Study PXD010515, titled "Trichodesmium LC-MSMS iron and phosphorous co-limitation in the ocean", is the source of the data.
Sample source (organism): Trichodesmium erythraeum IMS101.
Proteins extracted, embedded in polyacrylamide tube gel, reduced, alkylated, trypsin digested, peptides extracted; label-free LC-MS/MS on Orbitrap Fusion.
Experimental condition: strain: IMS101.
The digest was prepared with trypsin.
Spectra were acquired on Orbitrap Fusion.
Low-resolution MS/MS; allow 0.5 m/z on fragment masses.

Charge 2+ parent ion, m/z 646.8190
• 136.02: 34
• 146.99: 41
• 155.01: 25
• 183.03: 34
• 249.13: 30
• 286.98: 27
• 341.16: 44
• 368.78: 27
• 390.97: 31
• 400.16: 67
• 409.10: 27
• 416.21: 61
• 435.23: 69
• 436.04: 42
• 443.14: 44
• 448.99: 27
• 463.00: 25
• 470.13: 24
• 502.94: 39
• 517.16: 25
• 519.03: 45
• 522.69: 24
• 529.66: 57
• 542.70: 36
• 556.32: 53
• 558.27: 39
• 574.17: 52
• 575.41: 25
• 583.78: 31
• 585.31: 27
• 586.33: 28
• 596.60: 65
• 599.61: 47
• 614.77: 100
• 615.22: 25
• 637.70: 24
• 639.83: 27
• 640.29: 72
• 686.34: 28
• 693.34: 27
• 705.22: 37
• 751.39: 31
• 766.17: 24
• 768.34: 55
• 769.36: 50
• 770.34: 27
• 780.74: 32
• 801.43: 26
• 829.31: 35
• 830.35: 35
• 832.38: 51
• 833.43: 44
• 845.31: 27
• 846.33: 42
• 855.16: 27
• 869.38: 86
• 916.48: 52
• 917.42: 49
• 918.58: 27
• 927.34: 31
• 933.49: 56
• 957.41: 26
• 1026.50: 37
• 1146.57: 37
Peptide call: (-17.03)-QTFTEM(+15.99)RPGVK (0.99)
Modified residues: cyclisation to pyroglutamate on the N-terminus and oxidation on M6
Elemental formula: C56H89N15O18S
Matched intensity: 16%
Bond coverage: 5 of 10
From protein: Magnesium-protoporphyrin IX monomethyl ester [oxidative] cyclase (acsF, Q118B4)
Neutral mass: 1291.623 Da
Order not shown by the fragments: Q1-F3, E5-M6, P8-V10
Fragment assignments:
• 136.02: 34 <?>
• 146.99: 41 <y1>
• 155.01: 25 <?>
• 183.03: 34 <?>
• 249.13: 30 <?>
• 286.98: 27 <?>
• 341.16: 44 <?>
• 368.78: 27 <?>
• 390.97: 31 <?>
• 400.16: 67 <y4>
• 409.10: 27 <?>
• 416.21: 61 <?>
• 435.23: 69 <?>
• 436.04: 42 <?>
• 443.14: 44 <b4-H2O>
• 448.99: 27 <?>
• 463.00: 25 <?>
• 470.13: 24 <?>
• 502.94: 39 <?>
• 517.16: 25 <?>
• 519.03: 45 <?>
• 522.69: 24 <?>
• 529.66: 57 <?>
• 542.70: 36 <?>
• 556.32: 53 <y5>
• 558.27: 39 <?>
• 574.17: 52 <?>
• 575.41: 25 <?>
• 583.78: 31 <?>
• 585.31: 27 <?>
• 586.33: 28 <?>
• 596.60: 65 <?>
• 599.61: 47 <?>
• 614.77: 100 <?>
• 615.22: 25 <?>
• 637.70: 24 <precursor-H2O++>
• 639.83: 27 <?>
• 640.29: 72 <?>
• 686.34: 28 <y6-NH3>
• 693.34: 27 <?>
• 705.22: 37 <?>
• 751.39: 31 <?>
• 766.17: 24 <?>
• 768.34: 55 <?>
• 769.36: 50 <?>
• 770.34: 27 <?>
• 780.74: 32 <?>
• 801.43: 26 <?>
• 829.31: 35 <?>
• 830.35: 35 <?>
• 832.38: 51 <y7>
• 833.43: 44 <?>
• 845.31: 27 <?>
• 846.33: 42 <?>
• 855.16: 27 <?>
• 869.38: 86 <?>
• 916.48: 52 <?>
• 917.42: 49 <?>
• 918.58: 27 <?>
• 927.34: 31 <?>
• 933.49: 56 <y8>
• 957.41: 26 <?>
• 1026.50: 37 <?>
• 1146.57: 37 <b10>